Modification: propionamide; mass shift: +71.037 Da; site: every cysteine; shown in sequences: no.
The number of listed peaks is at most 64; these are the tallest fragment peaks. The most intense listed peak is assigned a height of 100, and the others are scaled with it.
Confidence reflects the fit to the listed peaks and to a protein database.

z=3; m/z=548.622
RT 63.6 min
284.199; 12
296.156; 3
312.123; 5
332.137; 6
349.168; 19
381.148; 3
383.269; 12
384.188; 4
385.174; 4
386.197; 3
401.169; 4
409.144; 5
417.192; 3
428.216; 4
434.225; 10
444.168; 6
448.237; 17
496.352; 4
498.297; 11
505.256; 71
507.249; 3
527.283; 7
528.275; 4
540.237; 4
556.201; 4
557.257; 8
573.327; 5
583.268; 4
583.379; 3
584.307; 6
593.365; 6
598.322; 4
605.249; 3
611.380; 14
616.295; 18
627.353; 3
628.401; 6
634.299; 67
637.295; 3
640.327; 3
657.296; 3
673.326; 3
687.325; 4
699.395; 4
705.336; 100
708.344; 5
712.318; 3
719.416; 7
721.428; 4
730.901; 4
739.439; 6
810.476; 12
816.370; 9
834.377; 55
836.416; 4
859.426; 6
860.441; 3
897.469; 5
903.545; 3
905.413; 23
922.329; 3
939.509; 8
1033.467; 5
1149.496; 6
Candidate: LGLVLDQAEAEGVCR
Est. probability: 99%
Competing matches: nothing close
Mods: only the fixed ones; Bond coverage: 11 of 14; Order not fixed by the main ion series: L1-L3, C14-R15
Fragment matches: 284.199 [b3], 332.137 [y2-NH3], 349.168 [y2], 383.269 [b4], 401.169 [internal-AEAE], 428.216 [internal-LDQA], 448.237 [y3], 496.352 [b5], 505.256 [y4], 593.365 [b6-H2O], 611.380 [b6], 616.295 [y5-H2O], 634.299 [y5], 687.325 [y6-H2O], 705.336 [y6], 721.428 [b7-H2O], 739.439 [b7], 810.476 [b8], 816.370 [y7-H2O], 834.377 [y7], 905.413 [y8], 939.509 [b9], 1033.467 [y9]

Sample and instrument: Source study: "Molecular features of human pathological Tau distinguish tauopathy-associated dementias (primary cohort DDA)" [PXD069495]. The sample is from Homo sapiens. Pathological Tau was isolated from post-mortem brains of people with different tauopathies (Alzheimer disease, familial AD, chronic traumatic encephalopathy, corticobasal degeneration, Pick's disease, progressive supranuclear palsy, dementia with Lewy bodies) and healthy controls to map disease-specific post-translational modifications. This subset holds data-dependent acquisition runs of sarkosyl-insoluble Tau fractions from Alzheimer disease and chronic traumatic encephalopathy cases. The sample: material: cerebral cortex; clinical group: Alzheimer disease; extract: sarkosyl-insoluble fraction. Peptides were produced with trypsin as the protease. Spectra from timsTOF Pro.